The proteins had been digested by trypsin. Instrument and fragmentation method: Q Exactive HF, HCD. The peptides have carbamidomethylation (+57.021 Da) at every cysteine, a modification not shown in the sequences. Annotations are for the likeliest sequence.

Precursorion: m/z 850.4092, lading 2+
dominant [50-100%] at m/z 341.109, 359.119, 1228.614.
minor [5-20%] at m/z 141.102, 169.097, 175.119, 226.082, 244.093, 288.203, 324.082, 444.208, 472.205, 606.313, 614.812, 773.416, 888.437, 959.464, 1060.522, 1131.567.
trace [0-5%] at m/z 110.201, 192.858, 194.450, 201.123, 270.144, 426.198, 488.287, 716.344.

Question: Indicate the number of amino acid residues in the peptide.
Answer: The peptide has 16 residues.

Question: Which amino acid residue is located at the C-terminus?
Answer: Arginine [R].

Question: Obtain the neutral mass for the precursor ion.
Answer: 1698.804 Da, the result of (m/z minus 1.00728) times 2.

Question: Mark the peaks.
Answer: 141.10 = internal-PA-CO, 169.10 = internal-PA, 175.12 = y1, 226.08 = b2-H2O, 244.09 = b2, 270.14 = internal-PAT, 288.20 = y2, 341.11 = b3-H2O, 359.12 = b3, 444.21 = a4, 472.21 = b4, 488.29 = y4, 614.81 = y12^2, 773.42 = y7, 888.44 = y8, 959.46 = y9, 1060.52 = y10, 1131.57 = y11, 1228.61 = y12

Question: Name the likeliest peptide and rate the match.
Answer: ENDIPATADGEVAEIR, 99%

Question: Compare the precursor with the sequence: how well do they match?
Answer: Against the calculated m/z of 850.4103, the error is -1.3 ppm.

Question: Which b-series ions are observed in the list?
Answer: b2, b3 and b4.

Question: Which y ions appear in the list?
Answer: y1, y2, y4, y7, y8, y9, y10, y11 and y12.